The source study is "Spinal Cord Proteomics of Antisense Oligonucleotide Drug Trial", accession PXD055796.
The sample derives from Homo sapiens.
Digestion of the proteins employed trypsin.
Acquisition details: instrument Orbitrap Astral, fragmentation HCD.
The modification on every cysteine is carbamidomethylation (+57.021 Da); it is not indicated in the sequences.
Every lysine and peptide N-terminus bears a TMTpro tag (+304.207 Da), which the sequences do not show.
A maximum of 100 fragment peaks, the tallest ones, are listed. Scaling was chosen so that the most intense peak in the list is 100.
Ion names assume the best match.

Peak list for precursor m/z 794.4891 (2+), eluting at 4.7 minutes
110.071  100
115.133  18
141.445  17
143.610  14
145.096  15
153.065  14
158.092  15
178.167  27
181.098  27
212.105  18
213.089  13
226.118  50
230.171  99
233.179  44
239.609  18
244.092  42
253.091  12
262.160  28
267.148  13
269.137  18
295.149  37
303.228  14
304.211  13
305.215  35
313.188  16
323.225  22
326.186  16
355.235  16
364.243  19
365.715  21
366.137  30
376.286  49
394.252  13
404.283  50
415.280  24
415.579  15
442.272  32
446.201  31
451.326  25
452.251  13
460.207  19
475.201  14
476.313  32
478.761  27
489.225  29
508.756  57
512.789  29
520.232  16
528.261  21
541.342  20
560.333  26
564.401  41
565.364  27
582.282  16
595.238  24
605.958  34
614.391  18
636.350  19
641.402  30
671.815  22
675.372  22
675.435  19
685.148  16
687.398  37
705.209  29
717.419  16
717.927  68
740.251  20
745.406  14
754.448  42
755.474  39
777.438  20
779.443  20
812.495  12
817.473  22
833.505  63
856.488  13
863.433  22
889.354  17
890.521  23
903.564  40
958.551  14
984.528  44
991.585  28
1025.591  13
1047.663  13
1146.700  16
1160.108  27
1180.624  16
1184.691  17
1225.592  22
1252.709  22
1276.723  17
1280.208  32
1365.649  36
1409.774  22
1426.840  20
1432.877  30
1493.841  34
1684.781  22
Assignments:
451.326,y1
564.401,y2
833.505,y5
1146.700,y8
442.272,b1
755.474,b4
812.495,b5
512.789,b7++
560.333,b8-H2O++
614.391,a3
110.071,Imm-H
305.215,intact tag
Proposed peptide: HSLIGPDIK [high]
Cleavages seen: 5 of 8 | Order not shown by the fragments: S2-I4, P6-D7